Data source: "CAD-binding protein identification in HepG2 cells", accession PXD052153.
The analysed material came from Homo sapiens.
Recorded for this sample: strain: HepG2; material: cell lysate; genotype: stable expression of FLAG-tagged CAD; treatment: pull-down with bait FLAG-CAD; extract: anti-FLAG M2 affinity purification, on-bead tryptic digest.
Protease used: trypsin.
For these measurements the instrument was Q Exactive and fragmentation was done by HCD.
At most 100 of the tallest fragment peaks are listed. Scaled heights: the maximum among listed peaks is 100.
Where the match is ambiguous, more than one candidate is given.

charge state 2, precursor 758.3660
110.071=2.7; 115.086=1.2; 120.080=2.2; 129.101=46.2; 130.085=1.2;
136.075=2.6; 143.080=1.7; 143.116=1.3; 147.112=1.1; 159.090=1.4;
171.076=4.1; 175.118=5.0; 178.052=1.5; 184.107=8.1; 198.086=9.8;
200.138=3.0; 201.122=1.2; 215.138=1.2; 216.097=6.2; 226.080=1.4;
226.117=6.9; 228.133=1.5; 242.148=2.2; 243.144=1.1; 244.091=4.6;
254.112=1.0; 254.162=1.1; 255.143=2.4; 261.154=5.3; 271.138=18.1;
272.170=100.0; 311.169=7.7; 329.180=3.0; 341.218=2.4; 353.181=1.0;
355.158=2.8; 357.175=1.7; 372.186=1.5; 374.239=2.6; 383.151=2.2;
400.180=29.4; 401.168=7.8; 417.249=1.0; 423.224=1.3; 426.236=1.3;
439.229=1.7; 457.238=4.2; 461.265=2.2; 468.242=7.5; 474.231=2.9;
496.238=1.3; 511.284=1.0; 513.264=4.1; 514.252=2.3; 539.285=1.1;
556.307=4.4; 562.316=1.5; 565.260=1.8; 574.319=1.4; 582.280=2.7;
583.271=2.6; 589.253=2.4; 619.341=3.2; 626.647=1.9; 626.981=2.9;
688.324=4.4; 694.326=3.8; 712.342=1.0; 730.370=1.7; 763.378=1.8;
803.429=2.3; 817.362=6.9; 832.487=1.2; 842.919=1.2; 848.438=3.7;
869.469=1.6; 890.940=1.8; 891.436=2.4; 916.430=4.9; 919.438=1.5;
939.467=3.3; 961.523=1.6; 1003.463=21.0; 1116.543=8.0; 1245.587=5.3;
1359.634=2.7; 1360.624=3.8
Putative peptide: [Carbamidomethyl]-VNEISVEVDSDPR
Confidence in the match: 80%
Ions assigned:
175.118 → y1 +R
272.170 → y2 +P
474.231 → y4 +SD
589.253 → y5 +D
688.324 → y6 +V
817.362 → y7 +E
916.430 → y8 +V
1003.463 → y9 +S
1116.543 → y10 +I
1245.587 → y11 +E
1359.634 → y12 +N
271.138 → b2 +[Carbamidomethyl]-VN
400.180 → b3 +E
513.264 → b4 +I
254.162 → y2-H2O
255.143 → y2-NH3
254.112 → b2-NH3
383.151 → b3-NH3
496.238 → b4-NH3
582.280 → b5-H2O
583.271 → b5-NH3
129.101 → a1
243.144 → a2
372.186 → a3
201.122 → internal IS
216.097 → internal NE-CO
226.080 → internal NE-H2O
244.091 → internal NE
357.175 → internal NEI